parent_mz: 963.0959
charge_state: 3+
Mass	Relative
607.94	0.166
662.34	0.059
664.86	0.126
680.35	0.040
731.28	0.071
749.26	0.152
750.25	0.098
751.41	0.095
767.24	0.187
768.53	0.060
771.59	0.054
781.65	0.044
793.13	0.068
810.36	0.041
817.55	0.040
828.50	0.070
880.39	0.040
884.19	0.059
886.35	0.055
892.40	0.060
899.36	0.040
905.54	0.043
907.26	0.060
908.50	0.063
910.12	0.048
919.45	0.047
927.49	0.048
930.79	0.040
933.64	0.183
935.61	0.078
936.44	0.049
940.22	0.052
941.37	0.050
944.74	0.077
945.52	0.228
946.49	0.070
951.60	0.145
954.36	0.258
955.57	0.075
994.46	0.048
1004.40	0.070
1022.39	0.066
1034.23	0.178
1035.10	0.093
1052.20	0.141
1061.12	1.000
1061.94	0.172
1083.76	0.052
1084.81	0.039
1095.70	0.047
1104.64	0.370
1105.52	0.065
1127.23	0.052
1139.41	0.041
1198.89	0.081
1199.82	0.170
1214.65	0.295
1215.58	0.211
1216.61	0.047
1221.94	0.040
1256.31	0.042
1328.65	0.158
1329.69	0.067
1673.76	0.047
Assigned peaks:
y8+ 954.36
y10+ 1214.65
y10++ 607.94
y11+ 1328.65
y11++ 664.86
y16++ 933.64
y19++ 1061.12
y20++ 1104.64
b6+ 680.35
b7+ 767.24
b10+ 1022.39
b16+ 1673.76
y19-H2O++ 1052.20
b6-H2O+ 662.34
b7-H2O+ 749.26
b10-H2O+ 1004.40
y10+ iso1 1215.58
Interpretation: QTTDSFSPGTGSM[Oxidation]M[Oxidation]VNPYPDFFTSLK (90%)
Mods: oxidation on M13 and oxidation on M14
Precursor mass error: -2.4 ppm
Matched intensity: 52%
Cleavages seen: 6 of 25
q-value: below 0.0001
Order not fixed by the main ion series: Q1-F6, P8-T10, G11-V15, P17-Y18, P19-K26

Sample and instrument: The sample under study is from Magallana gigas. Conditions of this sample: material: gill mitochondria; extract: phosphoprotein-enriched mitochondrial proteins. The proteins underwent trypsin digestion. Fragments were measured at unit resolution, so match them within 0.5 m/z.